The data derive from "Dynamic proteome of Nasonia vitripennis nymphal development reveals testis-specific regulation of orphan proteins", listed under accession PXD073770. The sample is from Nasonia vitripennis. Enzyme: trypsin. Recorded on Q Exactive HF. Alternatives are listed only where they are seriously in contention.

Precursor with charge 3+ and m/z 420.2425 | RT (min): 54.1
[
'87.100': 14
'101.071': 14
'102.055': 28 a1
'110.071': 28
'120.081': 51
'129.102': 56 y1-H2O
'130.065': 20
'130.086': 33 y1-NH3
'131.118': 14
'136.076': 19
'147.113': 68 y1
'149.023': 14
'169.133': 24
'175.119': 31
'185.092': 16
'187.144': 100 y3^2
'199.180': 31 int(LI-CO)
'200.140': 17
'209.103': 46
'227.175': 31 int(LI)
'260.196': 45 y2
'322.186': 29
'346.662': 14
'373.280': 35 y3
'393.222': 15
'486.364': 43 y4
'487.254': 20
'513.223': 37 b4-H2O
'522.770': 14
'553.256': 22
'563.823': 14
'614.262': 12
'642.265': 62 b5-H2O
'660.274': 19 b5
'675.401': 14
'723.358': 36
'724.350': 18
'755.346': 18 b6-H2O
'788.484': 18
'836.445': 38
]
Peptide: EMRNELILLK (prob. 99%)
Mods: none
Chemical formula: C55H99N15O16S
Calculated monoisotopic mass: 1257.7115 Da
Precursor error: -4.6 ppm
Matched intensity: 51%
Backbone bonds with an ion: 5 of 9
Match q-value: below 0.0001
Precursor neutral mass: 1257.706 Da
Order not fixed by the main ion series: E1-E5
Probable co-eluting peptide: TIAHLGLC(cam)AFR [z=3] - y1 175.119 | y2 322.186 | y3 393.222 | y4 553.256 | y6 723.358 | y7 836.445